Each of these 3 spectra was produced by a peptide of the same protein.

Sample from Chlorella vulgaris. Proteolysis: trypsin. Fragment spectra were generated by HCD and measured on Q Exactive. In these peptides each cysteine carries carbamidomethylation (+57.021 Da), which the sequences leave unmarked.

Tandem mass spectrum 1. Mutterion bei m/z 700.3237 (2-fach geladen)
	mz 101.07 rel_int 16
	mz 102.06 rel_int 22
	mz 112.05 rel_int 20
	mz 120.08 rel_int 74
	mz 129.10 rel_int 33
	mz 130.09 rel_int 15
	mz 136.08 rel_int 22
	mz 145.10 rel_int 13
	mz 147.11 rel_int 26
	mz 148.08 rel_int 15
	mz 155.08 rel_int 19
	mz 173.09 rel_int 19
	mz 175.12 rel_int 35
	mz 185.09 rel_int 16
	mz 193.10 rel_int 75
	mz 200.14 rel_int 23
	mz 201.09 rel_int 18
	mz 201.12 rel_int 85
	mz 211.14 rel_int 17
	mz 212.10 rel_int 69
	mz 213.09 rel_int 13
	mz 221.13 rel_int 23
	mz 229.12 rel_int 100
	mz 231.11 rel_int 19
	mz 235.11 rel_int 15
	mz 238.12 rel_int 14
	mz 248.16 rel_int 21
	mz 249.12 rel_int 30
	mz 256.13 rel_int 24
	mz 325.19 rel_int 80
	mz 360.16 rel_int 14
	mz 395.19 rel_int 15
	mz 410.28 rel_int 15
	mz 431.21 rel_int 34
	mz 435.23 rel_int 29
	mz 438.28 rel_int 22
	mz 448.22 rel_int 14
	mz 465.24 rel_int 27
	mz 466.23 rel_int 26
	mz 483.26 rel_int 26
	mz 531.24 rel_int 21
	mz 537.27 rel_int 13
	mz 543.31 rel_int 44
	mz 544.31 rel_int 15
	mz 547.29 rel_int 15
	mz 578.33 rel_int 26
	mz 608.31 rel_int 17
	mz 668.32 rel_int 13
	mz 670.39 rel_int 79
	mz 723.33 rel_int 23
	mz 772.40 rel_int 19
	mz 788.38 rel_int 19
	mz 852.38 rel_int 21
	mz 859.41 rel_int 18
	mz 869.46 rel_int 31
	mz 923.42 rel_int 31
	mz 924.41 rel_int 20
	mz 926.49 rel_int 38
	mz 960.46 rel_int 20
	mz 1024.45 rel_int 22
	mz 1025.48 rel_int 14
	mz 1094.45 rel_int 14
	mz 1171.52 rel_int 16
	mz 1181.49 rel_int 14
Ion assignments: 102.06 (imm E) | 120.08 (imm F) | 129.10 (y1-H2O) | 130.09 (y1-NH3) | 147.11 (y1) | 201.12 (a2) | 229.12 (b2) | 248.16 (y2) | 395.19 (y3) | 448.22 (y4-H2O) | 466.23 (y4) | 537.27 (y5) | 544.31 (y6-CH4SO) | 608.31 (y6) | 723.33 (y7) | 788.38 (y8-CH4SO) | 852.38 (y8) | 859.41 (y9-CH4SO) | 923.42 (y9) | 960.46 (y10-CH4SO) | 1024.45 (y10) | 1171.52 (y11)
Candidate sequences:
#1 VEFTAEDAAAM[Oxidation]TK 99%

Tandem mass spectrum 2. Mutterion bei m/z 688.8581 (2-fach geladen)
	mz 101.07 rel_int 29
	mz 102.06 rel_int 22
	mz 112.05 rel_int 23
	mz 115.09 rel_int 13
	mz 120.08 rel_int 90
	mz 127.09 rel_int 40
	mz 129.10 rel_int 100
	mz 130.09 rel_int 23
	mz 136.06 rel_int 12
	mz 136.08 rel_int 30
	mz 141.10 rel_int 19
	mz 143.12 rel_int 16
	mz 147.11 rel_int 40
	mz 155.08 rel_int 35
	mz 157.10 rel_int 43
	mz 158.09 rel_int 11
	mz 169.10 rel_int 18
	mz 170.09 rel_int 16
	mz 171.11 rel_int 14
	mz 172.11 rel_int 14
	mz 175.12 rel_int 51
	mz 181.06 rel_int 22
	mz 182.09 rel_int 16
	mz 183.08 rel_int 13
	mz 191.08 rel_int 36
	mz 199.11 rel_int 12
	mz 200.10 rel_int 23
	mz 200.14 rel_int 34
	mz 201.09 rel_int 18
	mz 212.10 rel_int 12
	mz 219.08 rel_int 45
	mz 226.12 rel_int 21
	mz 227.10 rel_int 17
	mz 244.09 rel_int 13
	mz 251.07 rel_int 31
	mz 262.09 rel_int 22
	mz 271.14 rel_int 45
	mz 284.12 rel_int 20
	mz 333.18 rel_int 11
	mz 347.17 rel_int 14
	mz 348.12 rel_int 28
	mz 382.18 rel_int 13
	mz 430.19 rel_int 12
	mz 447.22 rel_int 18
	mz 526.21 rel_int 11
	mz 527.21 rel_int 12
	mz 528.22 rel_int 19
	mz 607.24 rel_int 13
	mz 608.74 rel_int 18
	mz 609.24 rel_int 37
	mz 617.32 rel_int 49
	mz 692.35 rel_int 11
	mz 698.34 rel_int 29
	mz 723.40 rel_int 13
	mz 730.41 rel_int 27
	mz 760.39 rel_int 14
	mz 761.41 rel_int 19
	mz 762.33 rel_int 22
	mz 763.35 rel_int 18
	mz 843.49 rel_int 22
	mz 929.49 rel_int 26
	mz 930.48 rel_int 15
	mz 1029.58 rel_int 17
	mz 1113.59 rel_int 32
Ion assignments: 102.06 (imm E) | 129.10 (y1-H2O) | 130.09 (y1-NH3) | 147.11 (y1) | 155.08 (b2-CH4SO) | 191.08 (a2) | 219.08 (b2) | 284.12 (b3-CH4SO) | 333.18 (y3) | 348.12 (b3) | 430.19 (y4-NH3) | 447.22 (y4) | 617.32 (y6) | 730.41 (y7) | 760.39 (b7) | 843.49 (y8) | 1029.58 (y10)
Candidate sequences:
#1 M[Oxidation]AESVLLGLNGEK 99%

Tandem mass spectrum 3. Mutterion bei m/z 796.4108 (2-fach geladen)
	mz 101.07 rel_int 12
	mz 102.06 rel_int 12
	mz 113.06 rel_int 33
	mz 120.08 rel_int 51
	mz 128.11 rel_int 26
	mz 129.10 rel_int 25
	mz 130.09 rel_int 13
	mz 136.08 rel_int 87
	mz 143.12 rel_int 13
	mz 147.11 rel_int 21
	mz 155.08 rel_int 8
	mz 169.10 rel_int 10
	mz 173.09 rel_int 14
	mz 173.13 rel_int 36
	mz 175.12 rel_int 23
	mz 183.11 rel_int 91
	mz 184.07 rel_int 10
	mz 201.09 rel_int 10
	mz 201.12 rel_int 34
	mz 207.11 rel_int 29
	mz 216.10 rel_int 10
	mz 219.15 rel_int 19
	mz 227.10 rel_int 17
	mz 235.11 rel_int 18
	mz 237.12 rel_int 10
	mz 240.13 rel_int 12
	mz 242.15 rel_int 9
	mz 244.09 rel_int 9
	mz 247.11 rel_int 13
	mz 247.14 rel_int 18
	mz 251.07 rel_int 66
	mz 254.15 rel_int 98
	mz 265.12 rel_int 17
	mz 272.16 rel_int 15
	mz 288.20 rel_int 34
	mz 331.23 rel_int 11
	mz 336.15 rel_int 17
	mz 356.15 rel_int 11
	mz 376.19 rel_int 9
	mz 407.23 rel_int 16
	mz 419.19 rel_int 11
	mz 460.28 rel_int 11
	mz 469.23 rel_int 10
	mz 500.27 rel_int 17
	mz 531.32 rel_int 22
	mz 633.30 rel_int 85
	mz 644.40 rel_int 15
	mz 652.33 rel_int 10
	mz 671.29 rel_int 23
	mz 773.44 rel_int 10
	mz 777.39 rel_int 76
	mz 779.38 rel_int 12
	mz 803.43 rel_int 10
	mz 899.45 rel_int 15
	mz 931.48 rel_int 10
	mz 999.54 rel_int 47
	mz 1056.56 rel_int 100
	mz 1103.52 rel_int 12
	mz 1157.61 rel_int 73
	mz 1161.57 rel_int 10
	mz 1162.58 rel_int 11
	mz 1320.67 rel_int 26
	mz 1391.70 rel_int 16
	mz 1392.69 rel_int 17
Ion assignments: 102.06 (imm E) | 129.10 (y1-H2O) | 130.09 (y1-NH3) | 136.08 (imm Y) | 147.11 (y1) | 155.08 (internal-GP) | 173.09 (internal-TA) | 173.13 (a2) | 183.11 (b2-H2O) | 201.09 (internal-AE) | 201.12 (b2) | 207.11 (internal-AY-CO) | 227.10 (internal-PE) | 235.11 (internal-AY) | 237.12 (internal-YT-CO) | 247.11 (internal-YT-H2O) | 254.15 (b3-H2O) | 265.12 (internal-YT) | 272.16 (b3) | 331.23 (y3) | 336.15 (internal-TAY) | 356.15 (internal-PEE) | 419.19 (internal-YTGP) | 460.28 (y4) | 469.23 (internal-PEEL) | 500.27 (y9 2+) | 531.32 (y5) | 644.40 (y6) | 652.33 (y12-NH3 2+) | 773.44 (y7) | 999.54 (y9) | 1056.56 (y10) | 1157.61 (y11) | 1320.67 (y12) | 1391.70 (y13)
Candidate sequences:
#1 VTAYTGPEELAEALK 99%

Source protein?
Malate dehydrogenase (D9Q98_005770, A0A9D4YWQ9).

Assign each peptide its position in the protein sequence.
VTAYTGPEELAEALK (106-120), VEFTAEDAAAMTK (245-257), MAESVLLGLNGEK (287-299).

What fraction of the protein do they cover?
Of the 367 residues in the protein, the peptides cover 41, or 11%.